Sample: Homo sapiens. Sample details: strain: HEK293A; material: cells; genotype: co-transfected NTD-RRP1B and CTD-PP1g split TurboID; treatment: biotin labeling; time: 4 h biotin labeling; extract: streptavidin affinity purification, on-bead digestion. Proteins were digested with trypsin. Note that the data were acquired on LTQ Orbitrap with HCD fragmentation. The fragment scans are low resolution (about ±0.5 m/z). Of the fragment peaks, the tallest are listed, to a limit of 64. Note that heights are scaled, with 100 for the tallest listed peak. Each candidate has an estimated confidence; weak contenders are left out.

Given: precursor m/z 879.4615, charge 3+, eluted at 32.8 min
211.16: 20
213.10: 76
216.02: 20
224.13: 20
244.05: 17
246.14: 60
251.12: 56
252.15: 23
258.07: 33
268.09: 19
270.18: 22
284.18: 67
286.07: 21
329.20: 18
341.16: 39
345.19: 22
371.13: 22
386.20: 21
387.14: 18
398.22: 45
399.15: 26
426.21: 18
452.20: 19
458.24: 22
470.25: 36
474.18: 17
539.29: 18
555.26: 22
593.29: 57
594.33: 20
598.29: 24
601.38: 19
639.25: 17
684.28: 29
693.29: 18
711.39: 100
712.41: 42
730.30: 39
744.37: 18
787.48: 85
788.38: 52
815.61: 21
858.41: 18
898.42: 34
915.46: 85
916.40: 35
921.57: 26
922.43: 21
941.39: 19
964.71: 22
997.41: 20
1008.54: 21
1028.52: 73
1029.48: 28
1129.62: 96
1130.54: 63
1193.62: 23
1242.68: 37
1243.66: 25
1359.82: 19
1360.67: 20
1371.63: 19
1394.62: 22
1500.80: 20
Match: [+27.9949]-IAAGEKIPLSQEEITLQGHAFEAR, probability 0.90
Molecular formula: C116H186N32O38
Precursor error: +0.8 ppm
Intensity explained: 63%
Backbone bonds with an ion: 18 of 23
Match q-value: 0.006
Protein match: Methylcrotonoyl-CoA carboxylase subunit alpha, mitochondrial (MCCC1, Q96RQ3)
Observed mass: 2635.363 Da
Residues whose order the peaks leave open: I1-A2, P8-L9, A20-E22, A23-R24
Peaks accounted for: 213.10: b2; 246.14: y2; 284.18: b3; 341.16: b4; 458.24: y8++ or y12+++; 470.25: b5; 593.29: y5; 594.33: y5 M+1; 598.29: b6; 711.39: b7; 712.41: b7 M+1; 730.30: y6; 787.48: y7; 788.38: y7 M+1; 858.41: y15++; 898.42: y8-NH3; 915.46: y8; 916.40: y8 M+1; 921.57: b9; 1008.54: b10; 1028.52: y9; 1029.48: y9 M+1; 1129.62: y10; 1130.54: y10 M+1; 1242.68: y11; 1243.66: y11 M+1; 1371.63: y12; 1394.62: b13; 1500.80: y13